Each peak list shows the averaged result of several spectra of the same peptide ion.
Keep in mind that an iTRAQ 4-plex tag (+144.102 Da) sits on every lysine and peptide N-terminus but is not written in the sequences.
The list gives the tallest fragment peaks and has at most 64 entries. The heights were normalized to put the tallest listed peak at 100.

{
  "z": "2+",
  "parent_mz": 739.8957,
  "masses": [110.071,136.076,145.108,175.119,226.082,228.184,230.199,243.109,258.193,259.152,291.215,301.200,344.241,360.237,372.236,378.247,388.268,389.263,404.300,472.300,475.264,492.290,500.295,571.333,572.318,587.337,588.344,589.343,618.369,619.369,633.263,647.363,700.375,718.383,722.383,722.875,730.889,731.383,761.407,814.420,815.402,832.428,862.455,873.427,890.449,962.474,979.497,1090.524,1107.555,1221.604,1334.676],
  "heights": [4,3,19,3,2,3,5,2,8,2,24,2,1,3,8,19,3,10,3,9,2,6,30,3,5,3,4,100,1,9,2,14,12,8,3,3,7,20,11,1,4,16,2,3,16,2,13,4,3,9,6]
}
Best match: INQFNEPNSK [0.99]
Modifications: only the fixed ones; Chemical formula: C59[13C]6H103N17[15N]2O20; Calculated monoisotopic mass: 1477.7769 Da; Matched intensity: 88%; Residues the ladder does not order: none
Labelled peaks:
291.215  y1 +K
378.247  y2 +S
492.290  y3 +N
589.343  y4 +P
718.383  y5 +E
832.428  y6 +N
979.497  y7 +F
1107.555  y8 +Q
1221.604  y9 +N
258.193  b1 +I
372.236  b2 +N
500.295  b3 +Q
647.363  b4 +F
761.407  b5 +N
890.449  b6 +E
360.237  y2-H2O
475.264  y3-NH3
571.333  y4-H2O
572.318  y4-NH3
700.375  y5-H2O
814.420  y6-H2O
815.402  y6-NH3
962.474  y7-NH3
1090.524  y8-NH3
873.427  b6-NH3
230.199  a1
344.241  a2
472.300  a3
619.369  a4
862.455  a6
730.889  prec-H2O^2+
731.383  prec-NH3^2+
243.109  int. NQ
145.108  cleaved tag

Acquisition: Sample organism: Plasmodium falciparum. The fragmentation method was HCD.